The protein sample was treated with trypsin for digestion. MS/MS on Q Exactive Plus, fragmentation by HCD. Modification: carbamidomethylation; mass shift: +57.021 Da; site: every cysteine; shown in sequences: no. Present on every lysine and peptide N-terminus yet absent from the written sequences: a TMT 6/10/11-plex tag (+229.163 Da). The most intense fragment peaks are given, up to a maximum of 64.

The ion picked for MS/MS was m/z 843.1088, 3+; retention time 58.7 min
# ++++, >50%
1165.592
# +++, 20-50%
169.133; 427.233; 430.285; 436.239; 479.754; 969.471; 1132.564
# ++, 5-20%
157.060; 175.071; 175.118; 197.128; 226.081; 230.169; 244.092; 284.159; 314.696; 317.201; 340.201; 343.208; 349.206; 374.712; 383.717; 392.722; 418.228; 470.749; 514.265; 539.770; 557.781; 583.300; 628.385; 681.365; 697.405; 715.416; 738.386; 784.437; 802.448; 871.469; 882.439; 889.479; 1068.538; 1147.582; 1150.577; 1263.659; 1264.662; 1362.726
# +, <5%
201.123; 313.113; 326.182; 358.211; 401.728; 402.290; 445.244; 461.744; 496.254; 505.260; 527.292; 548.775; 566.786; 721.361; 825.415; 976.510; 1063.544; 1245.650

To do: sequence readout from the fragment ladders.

A precursor at m/z 843.1088 with charge 3+ means a neutral mass of 2526.305 Da.

y ladder, starting at 19.018 for water plus a proton, read from the C-terminus:
y1 175.118: +156.100 = R
y3 343.208: +168.090 = a gap consistent with A + P
y5 527.292: +184.084 = a gap consistent with P + S
y7 681.365: +154.073 = a gap consistent with G + P
y8 738.386: +57.021 = G
y9 825.415: +87.029 = S
y10 882.439: +57.024 = G
y11 969.471: +87.032 = S
y12 1068.538: +99.067 = V
y13 1165.592: +97.054 = P
y14 1264.662: +99.070 = V
MH+ exceeds the last y ion by 1262.65, corresponding to an open gap

b ions read from the N-terminal end; the starting point is a proton (1.007):
b1 317.201: +316.194 = S with the terminal +229.16
b2 430.285: +113.084 = L/I
b4 628.385: +198.100 = a gap consistent with P + T
b5 715.416: +87.031 = S
b6 802.448: +87.032 = S
b7 889.479: +87.031 = S
b8 976.510: +87.031 = S
b9 1063.544: +87.034 = S
b10 1150.577: +87.033 = S
b11 1263.659: +113.082 = L/I
b12 1362.726: +99.067 = V

From these steps alone: SL[198.100]SSSSSSLVPVSGSG[154.073][184.084][168.090]R. Mass does not tell L from I, so L stands for either.

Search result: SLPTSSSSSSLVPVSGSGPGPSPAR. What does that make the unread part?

PT weighs 198.100, for the gap of 198.100.
PG weighs 154.074, for the gap of 154.073.
PS weighs 184.085, for the gap of 184.084.
PA weighs 168.090, for the gap of 168.090.
Whole peptide: calculated 2526.313 Da, measured 2526.305.

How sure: high
Fragment matches: y13 = 1165.59, int VP-CO = 169.13, b2 = 430.29, b10-H2O = 1132.56, y11 = 969.47, b5 = 715.42, b4 = 628.39, y14 = 1264.66, int VP = 197.13, y10 = 882.44, b6 = 802.45, int SS-H2O = 157.06, b10 = 1150.58, y7 = 681.37, y8 = 738.39, b6-H2O = 784.44, b7 = 889.48, y13++ = 583.30, b1 = 317.20, b7-H2O = 871.47, y3 = 343.21, y1 = 175.12, b11 = 1263.66, b5-H2O = 697.41, whole tag = 230.17, y13-H2O = 1147.58, y12 = 1068.54, int PVS = 284.16, int SS = 175.07, b12 = 1362.73, a2 = 402.29, y8-NH3 = 721.36, int SL = 201.12, b8 = 976.51, y3-NH3 = 326.18, y5 = 527.29, b11-H2O = 1245.65, y9 = 825.42, b9 = 1063.54